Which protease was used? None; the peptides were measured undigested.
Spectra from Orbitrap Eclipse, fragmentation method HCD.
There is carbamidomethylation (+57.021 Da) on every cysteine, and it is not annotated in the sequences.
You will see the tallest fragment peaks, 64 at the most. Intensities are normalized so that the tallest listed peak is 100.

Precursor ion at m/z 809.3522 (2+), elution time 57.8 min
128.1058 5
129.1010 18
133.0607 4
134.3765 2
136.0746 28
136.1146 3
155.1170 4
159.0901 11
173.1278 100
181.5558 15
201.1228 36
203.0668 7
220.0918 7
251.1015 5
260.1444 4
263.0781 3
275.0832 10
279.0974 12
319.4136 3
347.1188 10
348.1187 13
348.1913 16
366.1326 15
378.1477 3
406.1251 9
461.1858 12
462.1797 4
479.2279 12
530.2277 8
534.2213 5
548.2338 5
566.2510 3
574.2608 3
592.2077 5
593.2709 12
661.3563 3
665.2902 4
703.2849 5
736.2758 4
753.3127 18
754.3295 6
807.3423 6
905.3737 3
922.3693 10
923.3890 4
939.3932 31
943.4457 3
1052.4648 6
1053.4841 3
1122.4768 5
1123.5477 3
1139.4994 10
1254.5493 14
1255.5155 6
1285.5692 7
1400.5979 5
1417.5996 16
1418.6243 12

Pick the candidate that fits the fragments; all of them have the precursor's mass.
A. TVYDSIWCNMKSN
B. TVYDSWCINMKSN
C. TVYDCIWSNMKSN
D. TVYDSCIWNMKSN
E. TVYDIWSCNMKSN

A.

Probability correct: 99%
Peak assignments: 133.06 is y1+, 220.09 is y2+, 348.19 is y3+, 479.23 is y4+, 593.27 is y5+, 753.31 is y6+, 939.39 is y7+, 1052.46 is y8+, 1417.60 is y11+, 201.12 is b2+, 566.25 is b5+, 1139.50 is b9+, 203.07 is y2-NH3+, 736.28 is y6-NH3+, 922.37 is y7-NH3+, 461.19 is y7-H2O++, 548.23 is b5-H2O+, 1122.48 is b9-NH3+, 173.13 is a2+, 251.10 is internal-YD-CO, 260.14 is internal-MK, 275.08 is internal-CN, 279.10 is internal-YD, 347.12 is internal-WC, 348.12 is internal-YDS-H2O, 366.13 is internal-YDS, 406.13 is internal-CNM, 534.22 is internal-CNMK, 136.07 is Imm-Y, 159.09 is Imm-W